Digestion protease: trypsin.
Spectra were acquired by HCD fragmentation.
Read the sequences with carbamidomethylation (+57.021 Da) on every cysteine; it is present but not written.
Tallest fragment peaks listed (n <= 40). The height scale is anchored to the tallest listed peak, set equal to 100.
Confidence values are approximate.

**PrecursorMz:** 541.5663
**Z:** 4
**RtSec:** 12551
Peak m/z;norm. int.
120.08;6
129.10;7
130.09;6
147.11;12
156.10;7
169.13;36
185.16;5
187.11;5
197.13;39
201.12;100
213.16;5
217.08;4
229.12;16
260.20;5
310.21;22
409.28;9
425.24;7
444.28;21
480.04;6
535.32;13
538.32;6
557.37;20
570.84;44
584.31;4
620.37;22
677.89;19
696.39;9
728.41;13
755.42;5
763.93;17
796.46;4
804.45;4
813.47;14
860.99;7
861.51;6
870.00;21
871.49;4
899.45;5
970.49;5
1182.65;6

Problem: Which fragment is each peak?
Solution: a2 201.12 | y11(2+) 570.84 | internal PV 197.13 | internal PV-CO 169.13 | y12(2+) 620.37 | internal IPV 310.21 | y4 444.28 | y17(2+) 870.00 | y5 557.37 | y13(2+) 677.89 | y15(2+) 763.93 | b2 229.12 | y16(2+) 813.47 | y10(2+) 535.32 | y14(2+) 728.41 | y1 147.11 | internal PVLV 409.28 | y1-H2O 129.10 | b4 425.24 | b5 538.32 | y1-NH3 130.09 | internal VL 213.16 | y2 260.20 | y15-NH3(2+) 755.42 | internal VL-CO 185.16 | y16-H2O(2+) 804.45 | internal TD 217.08

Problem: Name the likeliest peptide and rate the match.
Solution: DIPVLVATDVAARGLDIPSIK - 99%

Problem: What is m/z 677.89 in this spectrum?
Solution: m/z 677.89 is y13(2+): the last 13 residues (DVAARGLDIPSIK), charge 2+.